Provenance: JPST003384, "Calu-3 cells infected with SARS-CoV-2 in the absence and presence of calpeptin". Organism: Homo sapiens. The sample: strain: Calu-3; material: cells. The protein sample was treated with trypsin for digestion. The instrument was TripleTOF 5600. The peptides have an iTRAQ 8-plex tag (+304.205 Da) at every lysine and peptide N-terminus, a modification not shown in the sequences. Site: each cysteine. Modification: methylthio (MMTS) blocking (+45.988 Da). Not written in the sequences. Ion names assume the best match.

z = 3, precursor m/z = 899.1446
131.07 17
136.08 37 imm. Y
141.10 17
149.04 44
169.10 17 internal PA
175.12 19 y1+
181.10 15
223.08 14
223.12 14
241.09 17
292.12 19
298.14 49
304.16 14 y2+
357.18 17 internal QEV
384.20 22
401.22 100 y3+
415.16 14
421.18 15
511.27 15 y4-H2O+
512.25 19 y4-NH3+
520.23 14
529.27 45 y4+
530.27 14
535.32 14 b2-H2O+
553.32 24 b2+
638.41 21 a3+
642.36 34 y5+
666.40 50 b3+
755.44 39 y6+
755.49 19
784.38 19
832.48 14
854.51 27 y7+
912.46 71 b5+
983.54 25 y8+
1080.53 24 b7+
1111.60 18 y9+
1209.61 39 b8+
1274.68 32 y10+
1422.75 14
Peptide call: TFLPCPAELVYQEVILQPER
Chance of being right: 0.99
Competing matches: n/a
PTMs: only the fixed ones; Chemical formula: C116[13C]7H195N28[15N]O34S2; Theoretical neutral mass: 2694.4068 Da; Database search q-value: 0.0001; Observed mass: 2694.412 Da